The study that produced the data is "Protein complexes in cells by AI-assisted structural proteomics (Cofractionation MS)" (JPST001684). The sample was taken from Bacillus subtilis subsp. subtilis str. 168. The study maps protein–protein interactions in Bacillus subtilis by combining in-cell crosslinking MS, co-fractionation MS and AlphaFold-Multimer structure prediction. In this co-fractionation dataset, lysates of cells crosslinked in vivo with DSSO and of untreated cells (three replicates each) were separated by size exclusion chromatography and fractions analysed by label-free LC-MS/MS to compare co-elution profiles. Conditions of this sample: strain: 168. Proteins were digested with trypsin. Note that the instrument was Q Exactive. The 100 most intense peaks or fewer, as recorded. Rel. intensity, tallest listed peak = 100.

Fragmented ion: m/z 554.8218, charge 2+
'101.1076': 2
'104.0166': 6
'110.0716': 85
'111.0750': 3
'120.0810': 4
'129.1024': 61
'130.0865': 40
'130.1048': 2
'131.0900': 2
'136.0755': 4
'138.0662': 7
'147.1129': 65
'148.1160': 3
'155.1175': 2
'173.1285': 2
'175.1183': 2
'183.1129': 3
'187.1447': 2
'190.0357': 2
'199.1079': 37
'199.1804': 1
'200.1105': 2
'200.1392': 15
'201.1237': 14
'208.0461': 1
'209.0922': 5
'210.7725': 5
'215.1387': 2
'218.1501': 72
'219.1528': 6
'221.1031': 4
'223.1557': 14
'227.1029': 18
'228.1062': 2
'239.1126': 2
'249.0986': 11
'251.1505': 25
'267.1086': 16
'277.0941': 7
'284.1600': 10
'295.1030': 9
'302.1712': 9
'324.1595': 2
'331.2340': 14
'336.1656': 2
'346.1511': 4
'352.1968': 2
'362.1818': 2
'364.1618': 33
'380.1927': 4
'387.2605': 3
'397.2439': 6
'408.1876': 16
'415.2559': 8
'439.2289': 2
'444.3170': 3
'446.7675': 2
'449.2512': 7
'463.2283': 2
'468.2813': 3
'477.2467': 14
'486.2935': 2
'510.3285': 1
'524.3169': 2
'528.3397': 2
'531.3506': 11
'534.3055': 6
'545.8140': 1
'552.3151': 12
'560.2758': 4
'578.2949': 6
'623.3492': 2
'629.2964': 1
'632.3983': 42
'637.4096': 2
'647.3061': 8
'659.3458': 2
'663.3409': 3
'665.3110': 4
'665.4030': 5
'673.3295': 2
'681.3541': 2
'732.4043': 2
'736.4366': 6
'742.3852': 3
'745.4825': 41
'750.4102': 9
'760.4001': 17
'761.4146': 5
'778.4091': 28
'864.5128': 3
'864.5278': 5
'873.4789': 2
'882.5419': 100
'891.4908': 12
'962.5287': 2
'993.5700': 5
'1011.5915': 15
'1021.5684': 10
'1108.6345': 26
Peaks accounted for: y1 (147.1129), y2 (218.1501), y3 (331.2340), y4 (444.3170), y5 (531.3506), y6 (632.3983), y7 (745.4825), y8 (882.5419), y9 (1011.5915), b2 (227.1029), b3 (364.1618), b4 (477.2467), b5 (578.2949), b7 (778.4091), b8 (891.4908), b9 (962.5287), y1-H2O (129.1024), y1-NH3 (130.0865), y2-H2O (200.1392), y2-NH3 (201.1237), y8-H2O (864.5278), y9-H2O (993.5700), b2-H2O (209.0922), b3-H2O (346.1511), b6-H2O^2 (324.1595), b7-H2O (760.4001), b8-H2O (873.4789), a2 (199.1079), a3 (336.1656), a4 (449.2512), a7 (750.4102), p-H2O^2 (545.8140), p (1108.6345), LT-CO internal (187.1447), LT internal (215.1387), HL-CO internal (223.1557), EH-CO internal (239.1126), EH-H2O internal (249.0986), HL internal (251.1505), EH internal (267.1086), LTS-H2O internal (284.1600), LTS internal (302.1712), HLT internal (352.1968), EHL-H2O internal (362.1818), EHL internal (380.1927), LTSL internal (415.2559), HLTS internal (439.2289), imm K (101.1076), imm H (110.0716), imm H+i (111.0750), y1-H2O+i (130.1048), y1-NH3+i (131.0900), y1+i (148.1160), a2+i (200.1105), y2+i (219.1528), b2+i (228.1062)
Top hit: PEHLTSLIAK
Confidence: near certain
Chemical formula: C50H85N13O15; Theoretical neutral mass: 1107.6288 Da; Precursor mass error: +0.2 ppm; Share of listed intensity explained: 84%; Backbone bonds with an ion: 9 of 9; Protein match: UDP-N-acetylglucosamine 1-carboxyvinyltransferase 1 (murAA, P70965); Organism: Bacillus subtilis; Cleavage: one end was not made by the enzyme; Order not shown by the fragments: none